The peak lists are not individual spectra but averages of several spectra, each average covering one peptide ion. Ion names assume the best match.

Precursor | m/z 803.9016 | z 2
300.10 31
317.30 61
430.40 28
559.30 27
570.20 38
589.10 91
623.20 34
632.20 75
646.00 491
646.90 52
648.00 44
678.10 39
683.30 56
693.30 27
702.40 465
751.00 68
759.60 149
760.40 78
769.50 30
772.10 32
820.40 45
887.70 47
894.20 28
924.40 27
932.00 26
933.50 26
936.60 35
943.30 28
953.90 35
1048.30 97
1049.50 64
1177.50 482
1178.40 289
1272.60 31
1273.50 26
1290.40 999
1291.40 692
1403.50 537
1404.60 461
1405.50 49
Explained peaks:
1290.40  b11
1291.40  b11+i
1403.50  b12
646.00  b11^2
1177.50  b10
702.40  b12^2
1404.60  b12+i
1178.40  b10+i
759.60  b13^2
1048.30  b9
589.10  b10^2
1049.50  b9+i
317.30  y3
683.30  b6
820.40  b7
570.20  b5
300.10  y3-NH3
1272.60  b11-H2O
769.50  y7-H2O
430.40  y4
559.30  y5
924.40  y8
933.50  b8
Leading candidate: Q[Gln->pyro-Glu]ISEELHLDEILNA 99%
PTMs: cyclisation to pyroglutamate on Q1; Formula: C70H111N17O26; Matched intensity: 88%; Taxon: Escherichia coli; Stretches of unproven order: Q1-E5

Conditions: Sample species: Escherichia coli. Fragmentation used: CID. Fragments were measured at unit resolution, so match them within 0.5 m/z.